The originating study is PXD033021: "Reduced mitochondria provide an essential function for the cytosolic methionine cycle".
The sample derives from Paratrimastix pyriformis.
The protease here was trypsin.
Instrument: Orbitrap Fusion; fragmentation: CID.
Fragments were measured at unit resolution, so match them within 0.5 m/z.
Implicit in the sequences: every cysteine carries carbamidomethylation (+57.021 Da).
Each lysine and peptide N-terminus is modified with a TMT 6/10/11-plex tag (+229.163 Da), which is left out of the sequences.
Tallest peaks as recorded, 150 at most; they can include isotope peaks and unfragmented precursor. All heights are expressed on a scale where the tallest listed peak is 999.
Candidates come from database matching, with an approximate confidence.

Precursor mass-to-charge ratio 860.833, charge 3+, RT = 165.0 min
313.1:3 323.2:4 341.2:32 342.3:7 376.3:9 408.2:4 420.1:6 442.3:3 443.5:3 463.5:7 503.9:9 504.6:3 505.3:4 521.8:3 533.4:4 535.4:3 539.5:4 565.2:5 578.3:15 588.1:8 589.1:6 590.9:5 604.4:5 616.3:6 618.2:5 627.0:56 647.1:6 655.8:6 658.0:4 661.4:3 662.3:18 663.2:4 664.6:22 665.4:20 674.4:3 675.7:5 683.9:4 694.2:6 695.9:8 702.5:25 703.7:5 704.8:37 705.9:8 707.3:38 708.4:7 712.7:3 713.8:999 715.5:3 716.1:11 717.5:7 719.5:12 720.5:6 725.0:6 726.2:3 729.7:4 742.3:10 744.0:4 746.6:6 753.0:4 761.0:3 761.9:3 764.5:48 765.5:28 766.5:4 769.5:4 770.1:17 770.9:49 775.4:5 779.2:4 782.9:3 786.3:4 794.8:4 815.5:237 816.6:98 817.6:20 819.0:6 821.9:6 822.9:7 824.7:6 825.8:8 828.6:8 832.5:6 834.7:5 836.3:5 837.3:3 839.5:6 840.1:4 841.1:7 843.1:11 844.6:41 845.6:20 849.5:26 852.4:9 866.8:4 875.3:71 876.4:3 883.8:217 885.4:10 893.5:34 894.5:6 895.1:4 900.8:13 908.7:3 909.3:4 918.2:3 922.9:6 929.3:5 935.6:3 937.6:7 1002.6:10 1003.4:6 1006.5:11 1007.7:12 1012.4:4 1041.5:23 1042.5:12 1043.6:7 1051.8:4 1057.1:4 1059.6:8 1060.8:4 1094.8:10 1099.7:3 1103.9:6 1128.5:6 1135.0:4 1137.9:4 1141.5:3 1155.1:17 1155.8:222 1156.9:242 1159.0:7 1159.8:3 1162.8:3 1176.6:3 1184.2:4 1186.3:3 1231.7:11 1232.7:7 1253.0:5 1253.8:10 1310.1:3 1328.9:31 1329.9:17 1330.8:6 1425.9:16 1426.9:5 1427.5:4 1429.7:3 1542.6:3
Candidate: VLFLIPENPPPQLEGPFSK (prob. 0.99)
Modified residues: only the fixed ones
Calculated mass: 2579.4769 Da
Intensity explained: 64%
Bond coverage: 8 of 18
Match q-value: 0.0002
Neutral mass: 2579.477 Da
Fragment annotation:
627.0  b9²⁺
702.5  b4
703.7  b4 isotope
707.3  y4
708.4  y4 isotope
713.8  y11²⁺
764.5  y5
765.5  y5 isotope
770.9  y12²⁺
815.5  b5
816.6  b5 isotope
844.6  b13²⁺
883.8  y14²⁺
893.5  y6
894.5  y6 isotope
1041.5  b7
1042.5  b7 isotope
1155.8  b8
1328.9  y10
1329.9  y10 isotope